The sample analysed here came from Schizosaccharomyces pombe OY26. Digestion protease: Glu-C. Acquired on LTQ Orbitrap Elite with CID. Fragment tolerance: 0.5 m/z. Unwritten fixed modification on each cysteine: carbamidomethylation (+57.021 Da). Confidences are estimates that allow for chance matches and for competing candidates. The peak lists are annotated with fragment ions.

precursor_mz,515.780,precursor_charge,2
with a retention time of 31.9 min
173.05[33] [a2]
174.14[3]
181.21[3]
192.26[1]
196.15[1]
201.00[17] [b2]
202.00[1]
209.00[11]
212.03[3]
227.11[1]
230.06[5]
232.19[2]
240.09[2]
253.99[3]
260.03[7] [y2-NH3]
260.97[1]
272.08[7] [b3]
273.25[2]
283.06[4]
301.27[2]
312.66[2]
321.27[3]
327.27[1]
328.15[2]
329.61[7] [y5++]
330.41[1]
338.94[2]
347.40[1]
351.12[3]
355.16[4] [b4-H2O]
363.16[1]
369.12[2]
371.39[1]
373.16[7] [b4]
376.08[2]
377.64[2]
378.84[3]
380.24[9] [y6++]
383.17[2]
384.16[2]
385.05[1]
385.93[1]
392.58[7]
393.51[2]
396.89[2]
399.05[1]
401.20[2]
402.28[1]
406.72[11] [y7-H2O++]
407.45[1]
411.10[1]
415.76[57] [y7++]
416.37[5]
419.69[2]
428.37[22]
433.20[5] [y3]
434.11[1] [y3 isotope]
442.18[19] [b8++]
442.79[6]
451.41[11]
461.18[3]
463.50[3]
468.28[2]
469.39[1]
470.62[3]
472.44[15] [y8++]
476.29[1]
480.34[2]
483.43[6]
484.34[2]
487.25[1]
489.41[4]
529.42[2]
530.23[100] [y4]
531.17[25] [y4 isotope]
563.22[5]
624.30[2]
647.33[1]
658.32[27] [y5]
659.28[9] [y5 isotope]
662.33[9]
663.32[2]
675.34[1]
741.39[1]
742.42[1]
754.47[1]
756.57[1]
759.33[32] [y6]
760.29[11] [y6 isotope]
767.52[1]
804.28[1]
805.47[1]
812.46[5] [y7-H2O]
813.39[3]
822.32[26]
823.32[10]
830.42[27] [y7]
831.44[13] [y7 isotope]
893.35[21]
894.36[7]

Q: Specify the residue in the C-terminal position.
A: Glutamate, i.e. E.

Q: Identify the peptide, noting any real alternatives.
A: SLATKPREE - near certain

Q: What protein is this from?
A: Threonine--tRNA ligase, cytoplasmic (ths1, P87144), residues 40 to 48.

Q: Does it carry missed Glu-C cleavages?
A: 1, after E8.

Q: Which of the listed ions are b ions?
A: b2, b3, b4 and b8.

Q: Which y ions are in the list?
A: y3, y4, y5, y6, y7 and y8.